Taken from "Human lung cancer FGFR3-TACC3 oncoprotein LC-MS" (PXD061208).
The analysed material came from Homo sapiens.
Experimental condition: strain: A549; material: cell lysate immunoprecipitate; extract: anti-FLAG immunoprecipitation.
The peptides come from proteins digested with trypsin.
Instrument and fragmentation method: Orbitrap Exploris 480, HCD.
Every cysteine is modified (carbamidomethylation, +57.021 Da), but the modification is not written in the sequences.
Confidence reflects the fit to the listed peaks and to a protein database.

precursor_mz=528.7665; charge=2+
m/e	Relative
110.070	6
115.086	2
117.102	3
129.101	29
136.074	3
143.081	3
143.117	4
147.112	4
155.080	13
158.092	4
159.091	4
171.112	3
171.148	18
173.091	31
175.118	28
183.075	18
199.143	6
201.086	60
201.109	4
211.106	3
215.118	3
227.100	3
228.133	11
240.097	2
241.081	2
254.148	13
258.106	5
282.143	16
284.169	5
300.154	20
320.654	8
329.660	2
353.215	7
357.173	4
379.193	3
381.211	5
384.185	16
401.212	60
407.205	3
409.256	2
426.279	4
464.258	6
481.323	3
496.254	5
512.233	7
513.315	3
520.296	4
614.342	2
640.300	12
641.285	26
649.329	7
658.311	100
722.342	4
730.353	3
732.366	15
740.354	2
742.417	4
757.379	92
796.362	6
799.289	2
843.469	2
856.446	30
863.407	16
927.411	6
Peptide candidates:
1) EAVVQEPER	very high, 99%
Mods: none; Calculated mass: 1055.5247 Da; Precursor error: -5.9 ppm; Intensity explained: 74%; Cleavages seen: 5 of 8; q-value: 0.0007; Source protein: Probable ATP-dependent RNA helicase DDX27 (DDX27, Q96GQ7); Protein's organism: Homo sapiens
Assigned peaks: internal-AV-CO (143.117) | y1-NH3 (158.092) | internal-AV (171.112) | internal-VV-CO (171.148) | a2 (173.091) | y1 (175.118) | b2-H2O (183.075) | internal-VV (199.143) | b2 (201.086) | internal-EP (227.100) | internal-VQ (228.133) | internal-QE-H2O (240.097) | internal-QE (258.106) | b3-H2O (282.143) | b3 (300.154) | y5-H2O²⁺ (320.654) | y5²⁺ (329.660) | internal-VQE (357.173) | y6²⁺ (379.193) | b4-H2O (381.211) | y3-NH3 (384.185) | y3 (401.212) | y5-H2O (640.300) | y5-NH3 (641.285) | y5 (658.311) | y6-NH3 (740.354) | y6 (757.379) | y7 (856.446)